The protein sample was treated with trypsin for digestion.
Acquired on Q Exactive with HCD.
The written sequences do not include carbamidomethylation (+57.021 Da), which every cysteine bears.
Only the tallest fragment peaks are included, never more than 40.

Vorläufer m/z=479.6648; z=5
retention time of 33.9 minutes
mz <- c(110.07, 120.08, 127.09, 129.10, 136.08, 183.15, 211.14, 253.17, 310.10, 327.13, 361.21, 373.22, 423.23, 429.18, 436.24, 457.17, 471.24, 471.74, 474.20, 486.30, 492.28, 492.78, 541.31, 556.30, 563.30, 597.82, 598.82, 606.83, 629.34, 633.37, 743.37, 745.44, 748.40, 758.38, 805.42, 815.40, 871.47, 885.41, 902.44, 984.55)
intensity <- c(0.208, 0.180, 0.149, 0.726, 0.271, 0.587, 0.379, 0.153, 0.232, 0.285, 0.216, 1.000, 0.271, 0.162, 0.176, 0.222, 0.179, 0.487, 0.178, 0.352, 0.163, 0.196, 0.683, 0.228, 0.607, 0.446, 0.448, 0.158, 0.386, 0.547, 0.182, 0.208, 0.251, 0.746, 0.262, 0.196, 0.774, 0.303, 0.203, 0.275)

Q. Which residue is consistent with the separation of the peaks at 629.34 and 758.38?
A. Peak-to-peak difference 129.04; matches glutamate (E), residue mass 129.04.

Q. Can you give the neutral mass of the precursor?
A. 2393.288 Da. Working: subtract the proton mass 1.00728 from the m/z, then multiply by 5.

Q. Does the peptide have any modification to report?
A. No, nothing to report.

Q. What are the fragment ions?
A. 629.34 is y4 | 758.38 is y5 | 871.47 is y6 | 436.24 is y6 2+ | 984.55 is y7 | 492.78 is y7 2+ | 541.31 is y8 2+ | 361.21 is y8 3+ | 745.44 is b6 | 373.22 is b6 2+ | 492.28 is b8 2+ | 556.30 is b9 2+ | 606.83 is b10 2+ | 129.10 is y1-H2O | 748.40 is y12-NH3 2+ | 253.17 is b2-NH3 | 127.09 is b2-NH3 2+ | 597.82 is b10-H2O 2+ | 183.15 is int. PL-CO | 211.14 is int. PL | 110.07 is imm. H | 136.08 is imm. Y

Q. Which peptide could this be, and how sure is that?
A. IRLQAYHTQTTPLIEYYRK
Assignment confidence: 99%
Other candidates: none

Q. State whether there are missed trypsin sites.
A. 2 (after R2 and R18).

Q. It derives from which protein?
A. Adenylate kinase 2, mitochondrial (AK2, P54819), residues 185 to 203.

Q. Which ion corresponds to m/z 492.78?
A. m/z 492.78 corresponds to y7 2+, i.e. the last 7 residues (LIEYYRK), charge 2+.

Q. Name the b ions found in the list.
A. b6, b8, b9 and b10.